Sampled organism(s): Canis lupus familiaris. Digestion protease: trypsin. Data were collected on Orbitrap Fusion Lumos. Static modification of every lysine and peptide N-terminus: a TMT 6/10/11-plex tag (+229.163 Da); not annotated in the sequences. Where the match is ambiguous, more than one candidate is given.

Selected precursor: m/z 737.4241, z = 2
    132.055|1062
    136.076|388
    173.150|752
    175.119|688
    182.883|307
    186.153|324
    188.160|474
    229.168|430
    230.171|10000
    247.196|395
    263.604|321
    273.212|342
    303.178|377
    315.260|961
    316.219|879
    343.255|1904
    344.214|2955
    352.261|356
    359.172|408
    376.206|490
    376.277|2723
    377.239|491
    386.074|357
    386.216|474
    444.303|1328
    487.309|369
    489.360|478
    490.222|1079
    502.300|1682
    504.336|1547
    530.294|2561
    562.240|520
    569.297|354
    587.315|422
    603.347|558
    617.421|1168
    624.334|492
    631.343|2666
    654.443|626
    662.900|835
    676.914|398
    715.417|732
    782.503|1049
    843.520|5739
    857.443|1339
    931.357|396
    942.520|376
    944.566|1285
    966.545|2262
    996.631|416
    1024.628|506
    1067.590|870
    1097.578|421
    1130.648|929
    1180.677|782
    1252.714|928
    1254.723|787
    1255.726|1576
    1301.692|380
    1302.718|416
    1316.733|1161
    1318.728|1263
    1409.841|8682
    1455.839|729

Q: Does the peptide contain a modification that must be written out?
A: No, there is none to report.

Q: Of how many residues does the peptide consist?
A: The peptide has 8 residues.

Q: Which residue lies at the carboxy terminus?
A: Lysine, i.e. K.

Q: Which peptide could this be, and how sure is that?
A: NWTPELQK
Probability correct: 98%

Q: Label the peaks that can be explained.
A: {"376.277": "y1", "504.336": "y2", "617.421": "y3", "843.520": "y5", "944.566": "y6", "1130.648": "y7", "344.214": "b1", "530.294": "b2", "631.343": "b3", "857.443": "b5", "487.309": "y2-NH3", "316.219": "a1", "502.300": "a2", "603.347": "a3", "230.171": "intact tag"}

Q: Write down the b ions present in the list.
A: b1, b2, b3 and b5.

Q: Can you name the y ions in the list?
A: y1, y2, y3, y5, y6 and y7.

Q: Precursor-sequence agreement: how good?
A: By calculation the m/z is 737.4269, which means an error of -3.8 ppm.